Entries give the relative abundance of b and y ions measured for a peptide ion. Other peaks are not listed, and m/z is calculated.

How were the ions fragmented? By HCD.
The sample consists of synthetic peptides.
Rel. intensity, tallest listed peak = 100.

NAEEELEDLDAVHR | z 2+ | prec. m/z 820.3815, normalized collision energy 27
* m/z 175.119, intensità 22 <y1>
* m/z 186.087, intensità 48 <b2>
* m/z 312.178, intensità 46 <y2>
* m/z 315.130, intensità 44 <b3>
* m/z 411.246, intensità 18 <y3>
* m/z 444.173, intensità 28 <b4>
* m/z 482.283, intensità 35 <y4>
* m/z 534.278, intensità 2 <y9++>
* m/z 573.215, intensità 34 <b5>
* m/z 597.310, intensità 40 <y5>
* m/z 598.799, intensità 2 <y10++>
* m/z 663.320, intensità 11 <y11++>
* m/z 686.299, intensità 20 <b6>
* m/z 710.394, intensità 34 <y6>
* m/z 727.842, intensità 41 <y12++>
* m/z 763.360, intensità 11 <y13++>
* m/z 815.342, intensità 13 <b7>
* m/z 825.421, intensità 71 <y7>
* m/z 930.369, intensità 12 <b8>
* m/z 954.464, intensità 100 <y8>
* m/z 1043.453, intensità 4 <b9>
* m/z 1067.548, intensità 79 <y9>
* m/z 1158.480, intensità 7 <b10>
* m/z 1196.591, intensità 57 <y10>
* m/z 1229.517, intensità 3 <b11>
* m/z 1325.633, intensità 46 <y11>
* m/z 1328.585, intensità 2 <b12>
* m/z 1454.676, intensità 15 <y12>
* m/z 1465.644, intensità 6 <b13>

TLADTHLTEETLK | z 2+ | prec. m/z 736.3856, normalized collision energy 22
* m/z 147.113, intensità 11 <y1>
* m/z 215.139, intensità 27 <b2>
* m/z 260.197, intensità 7 <y2>
* m/z 286.176, intensità 9 <b3>
* m/z 361.245, intensità 9 <y3>
* m/z 401.203, intensità 9 <b4>
* m/z 485.764, intensità 5 <y8++>
* m/z 490.287, intensità 11 <y4>
* m/z 502.251, intensità 9 <b5>
* m/z 536.288, intensità 14 <y9++>
* m/z 593.801, intensità 18 <y10++>
* m/z 606.791, intensità 3 <b11++>
* m/z 619.330, intensità 7 <y5>
* m/z 629.320, intensità 100 <y11++>
* m/z 639.310, intensità 14 <b6>
* m/z 685.862, intensità 11 <y12++>
* m/z 720.377, intensità 25 <y6>
* m/z 752.394, intensità 19 <b7>
* m/z 833.461, intensità 23 <y7>
* m/z 853.441, intensità 3 <b8>
* m/z 970.520, intensità 24 <y8>
* m/z 982.484, intensità 8 <b9>
* m/z 1071.568, intensità 20 <y9>
* m/z 1111.527, intensità 11 <b10>
* m/z 1186.595, intensità 17 <y10>
* m/z 1212.574, intensità 7 <b11>
* m/z 1257.632, intensità 31 <y11>
* m/z 1325.658, intensità 10 <b12>

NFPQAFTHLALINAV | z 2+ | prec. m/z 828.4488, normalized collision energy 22
* m/z 189.123, intensità 5 <y2>
* m/z 262.119, intensità 17 <b2>
* m/z 303.166, intensità 70 <y3>
* m/z 359.171, intensità 3 <b3>
* m/z 416.250, intensità 19 <y4>
* m/z 529.334, intensità 10 <y5>
* m/z 558.267, intensità 5 <b5>
* m/z 564.285, intensità 10 <b10++>
* m/z 600.372, intensità 2 <y6>
* m/z 620.827, intensità 32 <b11++>
* m/z 677.369, intensità 30 <b12++>
* m/z 697.893, intensità 100 <y13++>
* m/z 705.336, intensità 3 <b6>
* m/z 734.391, intensità 36 <b13++>
* m/z 769.909, intensità 66 <b14++>
* m/z 771.427, intensità 3 <y14++>
* m/z 806.383, intensità 2 <b7>
* m/z 850.515, intensità 2 <y8>
* m/z 951.562, intensità 3 <y9>
* m/z 1056.526, intensità 4 <b9>
* m/z 1098.631, intensità 4 <y10>
* m/z 1127.563, intensità 21 <b10>
* m/z 1169.668, intensità 3 <y11>
* m/z 1240.647, intensità 34 <b11>
* m/z 1297.726, intensità 2 <y12>
* m/z 1353.731, intensità 55 <b12>
* m/z 1394.779, intensità 15 <y13>

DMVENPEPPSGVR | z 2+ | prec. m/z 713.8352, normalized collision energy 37
* m/z 175.119, intensità 10 <y1>
* m/z 247.075, intensità 44 <b2>
* m/z 306.677, intensità 10 <y6++>
* m/z 331.209, intensità 2 <y3>
* m/z 346.143, intensità 11 <b3>
* m/z 515.294, intensità 6 <y5>
* m/z 612.346, intensità 100 <y6>
* m/z 741.389, intensità 4 <y7>
* m/z 838.442, intensità 62 <y8>
* m/z 952.485, intensità 17 <y9>
* m/z 1081.527, intensità 15 <y10>

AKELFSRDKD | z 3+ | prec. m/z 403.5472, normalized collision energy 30
* m/z 134.045, intensità 48 <y1>
* m/z 200.139, intensità 33 <b2>
* m/z 262.140, intensità 28 <y2>
* m/z 384.188, intensità 22 <y6++>
* m/z 440.730, intensità 47 <y7++>
* m/z 505.251, intensità 61 <y8++>
* m/z 569.299, intensità 34 <y9++>
* m/z 620.300, intensità 52 <y5>
* m/z 767.368, intensità 100 <y6>
* m/z 880.452, intensità 25 <y7>